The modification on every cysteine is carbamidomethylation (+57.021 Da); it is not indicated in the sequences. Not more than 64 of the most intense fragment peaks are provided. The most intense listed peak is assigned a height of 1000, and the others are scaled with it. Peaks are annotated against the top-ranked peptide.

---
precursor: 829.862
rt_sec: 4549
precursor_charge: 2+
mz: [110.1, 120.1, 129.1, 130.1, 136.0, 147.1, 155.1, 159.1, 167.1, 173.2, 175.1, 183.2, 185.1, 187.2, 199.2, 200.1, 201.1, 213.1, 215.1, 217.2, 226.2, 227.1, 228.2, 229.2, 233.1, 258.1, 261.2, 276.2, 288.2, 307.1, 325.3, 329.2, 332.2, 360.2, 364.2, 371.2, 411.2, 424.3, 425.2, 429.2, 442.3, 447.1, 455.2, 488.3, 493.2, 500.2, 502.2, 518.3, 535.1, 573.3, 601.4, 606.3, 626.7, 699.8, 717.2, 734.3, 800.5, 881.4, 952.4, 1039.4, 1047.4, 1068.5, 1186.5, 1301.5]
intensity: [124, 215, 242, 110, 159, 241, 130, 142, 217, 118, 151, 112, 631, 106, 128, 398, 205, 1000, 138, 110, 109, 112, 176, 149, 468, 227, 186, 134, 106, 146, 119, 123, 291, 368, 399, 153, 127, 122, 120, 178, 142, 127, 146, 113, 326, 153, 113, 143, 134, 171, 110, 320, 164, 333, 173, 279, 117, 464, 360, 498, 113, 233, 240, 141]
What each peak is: 147.1 (y1 +K), 307.1 (y2 +C), 364.2 (y3 +G), 493.2 (y4 +E), 606.3 (y5 +L), 734.3 (y6 +Q), 881.4 (y7 +F), 952.4 (y8 +A), 1039.4 (y9 +S), 1186.5 (y10 +F), 1301.5 (y11 +D), 699.8 (y12++ +P), 261.2 (b2 +EM), 129.1 (y1-H2O), 455.2 (b4-H2O), 233.1 (a2), 120.1 (immonium F)
Proposed peptide: EMPDFSAFQLEGCK - 0.99
Mods: only the fixed ones
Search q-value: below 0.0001
Observed mass: 1657.709 Da
Stretches of unproven order: E1-M2

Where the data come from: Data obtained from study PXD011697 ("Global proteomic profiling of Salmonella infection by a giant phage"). The specimen is from Salmonella phage SPN3US. The sample: material: cells; medium: M9CA medium with glucose. The proteins were cleaved with trypsin. Spectrometer: Orbitrap Fusion Lumos. Expect fragment mass errors of up to 0.5 m/z.